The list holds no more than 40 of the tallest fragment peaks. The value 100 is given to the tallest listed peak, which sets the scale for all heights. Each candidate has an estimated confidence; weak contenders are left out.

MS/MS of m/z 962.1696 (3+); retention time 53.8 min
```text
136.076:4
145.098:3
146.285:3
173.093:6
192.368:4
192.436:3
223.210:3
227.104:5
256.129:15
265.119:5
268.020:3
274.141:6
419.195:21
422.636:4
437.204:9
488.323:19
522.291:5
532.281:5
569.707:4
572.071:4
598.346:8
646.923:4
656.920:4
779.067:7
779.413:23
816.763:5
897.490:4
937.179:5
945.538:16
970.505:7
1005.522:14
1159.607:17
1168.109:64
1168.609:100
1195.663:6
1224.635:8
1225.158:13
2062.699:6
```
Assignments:
y4	488.323
y8	945.538
y10 2+	598.346
y17 2+	1005.522
y20 2+	1168.109
b2	173.093
b3	274.141
b4	437.204
y20-NH3 2+	1159.607
b3-H2O	256.129
b4-H2O	419.195
b5-H2O	532.281
a2	145.098
int PE	227.104
int TY	265.119
Imm-Y	136.076
y20 2+ isotope	1168.609
Match: TATYLPEVAKEQGWDHIQTIDSLLR
Probability correct: 90%
Other contenders: -
Calculated mass: 2883.4767 Da
Precursor error: +3.6 ppm
Share of listed intensity explained: 71%
Observed mass: 2883.487 Da
Order not fixed by the main ion series: T1-A2, P6-V8, A9-D15, H16-I17, Q18-D21, S22-R25

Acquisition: Sample species: Homo sapiens. Cleaved with trypsin. For these spectra the fragmentation method was HCD.